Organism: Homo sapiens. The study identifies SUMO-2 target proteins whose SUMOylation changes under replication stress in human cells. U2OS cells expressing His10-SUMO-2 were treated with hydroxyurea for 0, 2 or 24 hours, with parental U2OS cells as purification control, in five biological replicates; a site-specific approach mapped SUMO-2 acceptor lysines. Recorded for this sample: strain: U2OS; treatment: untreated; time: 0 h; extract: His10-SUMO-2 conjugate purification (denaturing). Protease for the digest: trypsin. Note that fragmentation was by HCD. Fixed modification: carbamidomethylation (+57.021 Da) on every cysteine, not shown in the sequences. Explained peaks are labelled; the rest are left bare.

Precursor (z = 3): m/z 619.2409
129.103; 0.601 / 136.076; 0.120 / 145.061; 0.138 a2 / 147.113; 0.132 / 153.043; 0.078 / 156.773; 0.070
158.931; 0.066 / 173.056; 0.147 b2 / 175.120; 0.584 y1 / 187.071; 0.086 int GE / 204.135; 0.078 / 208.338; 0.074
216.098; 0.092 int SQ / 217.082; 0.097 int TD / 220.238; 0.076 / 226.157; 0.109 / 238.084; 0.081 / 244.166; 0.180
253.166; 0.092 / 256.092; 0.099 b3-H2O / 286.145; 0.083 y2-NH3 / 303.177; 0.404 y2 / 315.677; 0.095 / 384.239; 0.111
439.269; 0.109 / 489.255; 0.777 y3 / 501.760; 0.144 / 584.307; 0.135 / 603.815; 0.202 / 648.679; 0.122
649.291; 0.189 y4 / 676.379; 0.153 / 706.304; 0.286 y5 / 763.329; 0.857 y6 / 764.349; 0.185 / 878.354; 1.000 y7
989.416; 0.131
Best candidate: DGTDTSQSGEDGGCWQR
ID confidence: 99%
Modified residues: only the fixed ones | Chemical formula: C71H106N24O33S | Precursor error: -3.6 ppm | Matched intensity: 61% | Backbone bonds with an ion: 8 of 16 | Source protein: Bromodomain-containing protein 7 (BRD7, Q9NPI1) | Species: Homo sapiens | Order taken from the database: D1-G2, T3-E10